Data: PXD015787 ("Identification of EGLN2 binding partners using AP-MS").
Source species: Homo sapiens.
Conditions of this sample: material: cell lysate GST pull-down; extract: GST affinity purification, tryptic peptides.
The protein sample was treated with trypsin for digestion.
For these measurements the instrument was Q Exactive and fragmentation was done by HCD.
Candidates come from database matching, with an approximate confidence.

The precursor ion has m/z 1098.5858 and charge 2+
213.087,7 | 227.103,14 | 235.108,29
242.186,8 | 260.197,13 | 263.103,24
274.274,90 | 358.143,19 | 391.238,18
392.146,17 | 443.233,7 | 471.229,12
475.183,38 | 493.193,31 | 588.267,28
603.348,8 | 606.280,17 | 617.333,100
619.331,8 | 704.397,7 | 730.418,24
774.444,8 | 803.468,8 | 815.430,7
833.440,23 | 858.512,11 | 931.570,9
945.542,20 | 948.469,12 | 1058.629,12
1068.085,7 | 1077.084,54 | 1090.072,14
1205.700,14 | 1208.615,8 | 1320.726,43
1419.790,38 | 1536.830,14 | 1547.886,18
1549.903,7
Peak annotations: -
Interpretation: no confident match
Neutral mass: 2195.157 Da